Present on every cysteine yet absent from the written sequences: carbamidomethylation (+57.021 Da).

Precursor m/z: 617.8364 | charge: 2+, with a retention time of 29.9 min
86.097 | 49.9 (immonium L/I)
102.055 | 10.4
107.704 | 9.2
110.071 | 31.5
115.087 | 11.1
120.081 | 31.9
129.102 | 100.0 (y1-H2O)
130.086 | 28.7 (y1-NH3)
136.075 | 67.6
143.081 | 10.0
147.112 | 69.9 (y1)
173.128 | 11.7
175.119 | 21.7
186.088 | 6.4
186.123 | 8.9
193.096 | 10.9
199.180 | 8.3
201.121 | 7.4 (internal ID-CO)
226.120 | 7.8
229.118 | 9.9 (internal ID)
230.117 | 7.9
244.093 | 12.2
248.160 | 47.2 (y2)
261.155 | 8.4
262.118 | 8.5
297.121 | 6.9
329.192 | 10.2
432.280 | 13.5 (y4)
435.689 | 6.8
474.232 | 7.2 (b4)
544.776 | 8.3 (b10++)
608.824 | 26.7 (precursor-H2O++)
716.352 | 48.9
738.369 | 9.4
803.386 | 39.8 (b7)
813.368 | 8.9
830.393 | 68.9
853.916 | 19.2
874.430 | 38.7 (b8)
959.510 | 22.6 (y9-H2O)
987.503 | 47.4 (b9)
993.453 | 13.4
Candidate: TRTDTIDALTK
P(correct): 0.99
Could also be: none found
Modifications: none
Chemical formula: C51H91N15O20
Share of listed intensity explained: 52%
Taxon: Nasonia vitripennis
Precursor neutral mass: 1233.658 Da
Order taken from the database: T1-D4, T5-D7
Likely also present: GDAYNGGCLGPR (2+), giving 175.119 is y1 | 244.093 is b3 | 329.192 is y3 | 716.352 is y7 | 830.393 is y8 | 993.453 is y9

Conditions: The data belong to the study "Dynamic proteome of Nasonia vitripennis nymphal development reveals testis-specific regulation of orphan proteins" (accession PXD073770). The sample was obtained from Nasonia vitripennis. The proteins underwent trypsin digestion. Run on Q Exactive HF.